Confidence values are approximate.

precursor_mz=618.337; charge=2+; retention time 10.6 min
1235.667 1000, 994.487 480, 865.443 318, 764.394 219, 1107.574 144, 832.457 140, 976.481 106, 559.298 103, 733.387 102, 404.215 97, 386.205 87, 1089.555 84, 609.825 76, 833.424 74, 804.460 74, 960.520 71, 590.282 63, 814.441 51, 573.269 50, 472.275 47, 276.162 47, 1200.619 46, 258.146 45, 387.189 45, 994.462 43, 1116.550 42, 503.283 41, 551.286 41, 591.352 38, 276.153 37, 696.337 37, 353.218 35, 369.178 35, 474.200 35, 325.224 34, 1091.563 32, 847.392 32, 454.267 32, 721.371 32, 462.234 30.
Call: KIETFGGVQEK
Confidence: confident, 99%
Share of listed intensity explained: 80%
Bond coverage: 8 of 10
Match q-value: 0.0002
Neutral mass: 1234.659 Da
Fragment annotation:
1235.67 parent
994.49 y9
865.44 y8
764.39 y7
1107.57 y10
832.46 b8
976.48 y9-H2O
733.39 b7
404.22 y3
386.21 y3-H2O
1089.56 b10
609.83 parent-NH3++
804.46 a8
960.52 b9
814.44 b8-H2O
472.28 b4
258.15 y2-H2O
387.19 y3-NH3
503.28 y4
276.15 y2
353.22 b3-H2O
454.27 b4-H2O

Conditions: The digestion used trypsin. The instrument in this experiment was timsTOF Pro.